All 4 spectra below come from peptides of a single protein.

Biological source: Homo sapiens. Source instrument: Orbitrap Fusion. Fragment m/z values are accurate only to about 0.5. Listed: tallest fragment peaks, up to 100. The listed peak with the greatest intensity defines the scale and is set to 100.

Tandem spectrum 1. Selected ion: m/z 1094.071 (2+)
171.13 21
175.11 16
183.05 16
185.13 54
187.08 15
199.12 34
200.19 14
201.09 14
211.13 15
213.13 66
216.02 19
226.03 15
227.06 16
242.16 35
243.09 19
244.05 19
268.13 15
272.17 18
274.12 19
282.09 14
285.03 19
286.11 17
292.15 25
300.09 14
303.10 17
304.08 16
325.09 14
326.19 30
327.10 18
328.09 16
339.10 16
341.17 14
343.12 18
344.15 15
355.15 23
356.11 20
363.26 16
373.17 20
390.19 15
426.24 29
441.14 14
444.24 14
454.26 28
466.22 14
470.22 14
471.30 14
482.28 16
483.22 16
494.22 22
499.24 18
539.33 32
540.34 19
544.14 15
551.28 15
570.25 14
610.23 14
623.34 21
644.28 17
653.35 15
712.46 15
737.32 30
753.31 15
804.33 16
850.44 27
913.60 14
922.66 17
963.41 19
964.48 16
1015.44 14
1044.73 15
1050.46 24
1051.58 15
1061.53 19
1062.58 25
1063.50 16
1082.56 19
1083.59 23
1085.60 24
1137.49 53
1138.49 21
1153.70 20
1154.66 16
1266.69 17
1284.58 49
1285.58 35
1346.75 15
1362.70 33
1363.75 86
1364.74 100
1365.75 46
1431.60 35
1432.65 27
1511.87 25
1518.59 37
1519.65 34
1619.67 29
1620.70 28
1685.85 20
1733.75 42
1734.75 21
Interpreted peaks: 292.15 is y2 +HK(+8) | 363.26 is y3 +A | 494.22 is y4 +M | 623.34 is y5 +E | 737.32 is y6 +N | 850.44 is y7 +L | 963.41 is y8 +L | 1137.49 is y10 +SS | 1284.58 is y11 +F | 1431.60 is y12 +F | 1518.59 is y13 +S | 1619.67 is y14 +T | 1733.75 is y15 +N | 1044.73 is y18 2+ +LLQ | 213.13 is b2 +VL | 326.19 is b3 +L | 454.26 is b4 +Q | 274.12 is y2-H2O | 551.28 is b5-NH3 | 185.13 is a2 | 426.24 is a4 | 1050.46 is y9 or b9 | 1138.49 is y10 13C | 1285.58 is y11 13C | 1432.65 is y12 13C | 1519.65 is y13 13C | 1620.70 is y14 13C | 1734.75 is y15 13C
Hits:
1) VLLQNTSFFSSLLNEMAHK(+8) (prob. 99%)

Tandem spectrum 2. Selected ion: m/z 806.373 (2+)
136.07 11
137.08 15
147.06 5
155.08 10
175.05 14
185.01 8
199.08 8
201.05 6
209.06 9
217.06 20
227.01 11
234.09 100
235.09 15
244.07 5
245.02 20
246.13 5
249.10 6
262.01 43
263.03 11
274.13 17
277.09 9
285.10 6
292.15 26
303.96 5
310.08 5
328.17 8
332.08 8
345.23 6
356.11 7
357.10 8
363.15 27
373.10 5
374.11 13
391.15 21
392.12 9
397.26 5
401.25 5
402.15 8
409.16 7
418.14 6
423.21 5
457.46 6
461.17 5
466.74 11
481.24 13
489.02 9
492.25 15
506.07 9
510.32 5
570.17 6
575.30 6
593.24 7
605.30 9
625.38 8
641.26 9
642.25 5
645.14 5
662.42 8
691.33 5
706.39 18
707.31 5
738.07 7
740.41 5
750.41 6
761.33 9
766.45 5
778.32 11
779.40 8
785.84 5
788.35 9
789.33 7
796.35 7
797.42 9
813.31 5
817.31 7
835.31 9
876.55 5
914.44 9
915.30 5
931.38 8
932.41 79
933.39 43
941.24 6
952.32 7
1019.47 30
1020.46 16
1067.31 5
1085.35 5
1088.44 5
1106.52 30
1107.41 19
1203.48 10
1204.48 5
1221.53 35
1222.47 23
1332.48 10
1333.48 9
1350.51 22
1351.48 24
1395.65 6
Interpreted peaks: 155.08 is y1 +K(+8) | 292.15 is y2 +H | 492.25 is y4 +EA | 605.30 is y5 +L | 706.39 is y6 +T | 835.31 is y7 +E | 418.14 is y7 2+ | 932.41 is y8 +P | 466.74 is y8 2+ | 1019.47 is y9 +S | 510.32 is y9 2+ | 1106.52 is y10 +S | 1221.53 is y11 +D | 1350.51 is y12 +E | 262.01 is b2 +NF | 391.15 is b3 +E | 506.07 is b4 +D | 593.24 is b5 +S | 137.08 is y1-H2O | 274.13 is y2-H2O | 345.23 is y3-H2O | 817.31 is y7-H2O | 914.44 is y8-H2O | 1088.44 is y10-H2O | 1203.48 is y11-H2O | 244.07 is b2-H2O | 245.02 is b2-NH3 | 373.10 is b3-H2O | 374.11 is b3-NH3 | 489.02 is b4-NH3 | 575.30 is b5-H2O | 234.09 is a2 | 363.15 is y3 or a3 | 797.42 is precursor-H2O 2+ | 707.31 is y6 13C | 915.30 is y8-H2O 13C | 933.39 is y8 13C | 1020.46 is y9 13C | 1107.41 is y10 13C | 1222.47 is y11 13C
Hits:
1) NFEDSSPETLEAHK(+8) (prob. 99%)

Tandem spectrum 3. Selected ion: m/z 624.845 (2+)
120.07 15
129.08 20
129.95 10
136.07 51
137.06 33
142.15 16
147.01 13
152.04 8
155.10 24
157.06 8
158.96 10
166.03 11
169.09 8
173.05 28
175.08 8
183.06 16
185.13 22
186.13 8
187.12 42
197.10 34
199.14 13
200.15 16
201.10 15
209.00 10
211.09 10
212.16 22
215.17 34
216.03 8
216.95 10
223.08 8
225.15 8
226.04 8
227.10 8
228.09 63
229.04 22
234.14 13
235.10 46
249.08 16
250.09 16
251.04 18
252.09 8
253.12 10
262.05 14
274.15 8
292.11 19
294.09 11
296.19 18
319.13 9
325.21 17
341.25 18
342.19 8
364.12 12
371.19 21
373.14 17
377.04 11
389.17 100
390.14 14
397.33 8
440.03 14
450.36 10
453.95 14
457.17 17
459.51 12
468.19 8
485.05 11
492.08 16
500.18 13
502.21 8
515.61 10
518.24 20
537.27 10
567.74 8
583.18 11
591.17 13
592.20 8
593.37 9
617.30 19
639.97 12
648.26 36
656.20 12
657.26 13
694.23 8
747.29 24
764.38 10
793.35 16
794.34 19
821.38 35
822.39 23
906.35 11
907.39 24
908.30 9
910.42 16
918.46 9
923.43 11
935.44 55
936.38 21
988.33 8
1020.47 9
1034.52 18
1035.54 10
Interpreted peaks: 155.10 is y1 +K(+8) | 292.11 is y2 +H | 389.17 is y3 +P | 518.24 is y4 +E | 617.30 is y5 +V | 764.38 is y6 +F | 821.38 is y7 +G | 935.44 is y8 +N | 1034.52 is y9 +V | 215.17 is b2 +LT | 274.15 is y2-H2O | 371.19 is y3-H2O | 918.46 is y8-NH3 | 197.10 is b2-H2O | 296.19 is b3-H2O | 187.12 is a2 | 468.19 is b5-NH3 or y8 2+ | 120.07 is immonium F | 390.14 is y3 13C | 822.39 is y7 13C | 936.38 is y8 13C | 1035.54 is y9 13C
Hits:
1) LTVNGFVEPHK(+8) (prob. 99%)

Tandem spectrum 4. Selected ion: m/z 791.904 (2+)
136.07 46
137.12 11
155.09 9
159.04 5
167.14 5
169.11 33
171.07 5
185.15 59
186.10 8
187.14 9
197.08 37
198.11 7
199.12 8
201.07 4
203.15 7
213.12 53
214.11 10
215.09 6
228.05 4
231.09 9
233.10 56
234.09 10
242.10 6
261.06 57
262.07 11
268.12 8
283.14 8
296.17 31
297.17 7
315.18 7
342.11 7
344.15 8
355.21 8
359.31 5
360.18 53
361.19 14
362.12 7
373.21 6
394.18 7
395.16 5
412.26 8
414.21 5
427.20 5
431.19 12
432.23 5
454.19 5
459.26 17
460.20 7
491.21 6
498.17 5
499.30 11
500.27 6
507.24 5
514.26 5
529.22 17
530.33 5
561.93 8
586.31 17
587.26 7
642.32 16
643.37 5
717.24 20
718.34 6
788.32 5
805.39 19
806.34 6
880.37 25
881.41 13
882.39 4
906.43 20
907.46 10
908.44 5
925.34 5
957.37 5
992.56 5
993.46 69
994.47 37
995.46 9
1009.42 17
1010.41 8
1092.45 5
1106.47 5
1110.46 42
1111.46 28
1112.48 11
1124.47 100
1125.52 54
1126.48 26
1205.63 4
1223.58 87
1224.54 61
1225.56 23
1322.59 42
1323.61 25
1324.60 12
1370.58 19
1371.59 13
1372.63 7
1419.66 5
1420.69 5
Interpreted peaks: 185.15 is y1 +R(+10) | 242.10 is y2 +G | 373.21 is y3 +M | 529.22 is y5 +GV | 642.32 is y6 +L | 805.39 is y7 +Y | 906.43 is y8 +T | 993.46 is y9 +S | 1124.47 is y10 +M | 1223.58 is y11 +V | 1322.59 is y12 +V | 1419.66 is y13 +P | 261.06 is b2 +YP | 360.18 is b3 +V | 459.26 is b4 +V | 167.14 is y1-H2O | 355.21 is y3-H2O | 454.19 is y4-H2O | 788.32 is y7-NH3 | 1106.47 is y10-H2O | 1205.63 is y11-H2O | 342.11 is b3-H2O | 233.10 is a2 | 431.19 is a4 | 361.19 is b3 13C | 460.20 is b4 13C | 530.33 is y5 13C | 643.37 is y6 13C | 806.34 is y7 13C | 907.46 is y8 13C | 994.47 is y9 13C | 1125.52 is y10 13C | 1224.54 is y11 13C | 1420.69 is y13 13C
Hits:
1) YPVVMSTYLGVMGR(+10) (prob. 99%)

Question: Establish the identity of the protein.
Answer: Importin-11 (IPO11, Q9UI26).

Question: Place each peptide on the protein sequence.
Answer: LTVNGFVEPHK (221-231), NFEDSSPETLEAHK (338-351), YPVVMSTYLGVMGR (784-797), VLLQNTSFFSSLLNEMAHK (798-816).

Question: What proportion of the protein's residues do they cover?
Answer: Residues covered: 58; residues in the protein: 975; coverage: 6%.